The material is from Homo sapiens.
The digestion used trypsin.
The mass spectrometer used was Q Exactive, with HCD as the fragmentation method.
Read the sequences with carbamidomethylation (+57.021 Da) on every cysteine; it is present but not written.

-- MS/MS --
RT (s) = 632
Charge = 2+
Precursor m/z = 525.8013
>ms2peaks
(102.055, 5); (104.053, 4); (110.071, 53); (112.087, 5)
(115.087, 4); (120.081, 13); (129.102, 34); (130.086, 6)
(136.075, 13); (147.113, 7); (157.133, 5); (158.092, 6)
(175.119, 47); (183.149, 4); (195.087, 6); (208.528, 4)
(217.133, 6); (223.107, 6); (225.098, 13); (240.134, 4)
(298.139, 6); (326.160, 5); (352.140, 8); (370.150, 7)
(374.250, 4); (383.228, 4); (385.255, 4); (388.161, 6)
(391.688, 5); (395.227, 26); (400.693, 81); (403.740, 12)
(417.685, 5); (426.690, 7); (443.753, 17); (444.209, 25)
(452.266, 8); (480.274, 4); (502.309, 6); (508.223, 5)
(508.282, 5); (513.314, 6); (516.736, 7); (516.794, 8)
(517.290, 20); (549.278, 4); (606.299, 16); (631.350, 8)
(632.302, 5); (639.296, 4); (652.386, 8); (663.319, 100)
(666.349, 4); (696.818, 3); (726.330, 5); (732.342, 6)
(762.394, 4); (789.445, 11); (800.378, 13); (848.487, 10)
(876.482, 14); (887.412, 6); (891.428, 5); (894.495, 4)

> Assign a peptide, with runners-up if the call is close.
FPHRQPLR - confident, 98%

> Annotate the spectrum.
* 110.071 = imm H
* 175.119 = y1
* 395.227 = y6-NH3^2
* 517.290 = parent-NH3^2
* 443.753 = y7-NH3^2
* 876.482 = b7
* 120.081 = imm F
* 403.740 = y6^2
* 789.445 = y6-NH3
* 848.487 = a7
* 652.386 = y5-NH3
* 452.266 = y7^2
* 516.794 = parent-H2O^2
* 513.314 = y4
* 158.092 = y1-NH3
* 217.133 = a2
* 112.087 = imm R-NH3
* 385.255 = y3
* 666.349 = b5
Probable co-eluting peptide: YSHGGTSWR (2+), giving b3 388.161, y4 549.278, y5 606.299, y6 663.319, y7 800.378, y8 887.412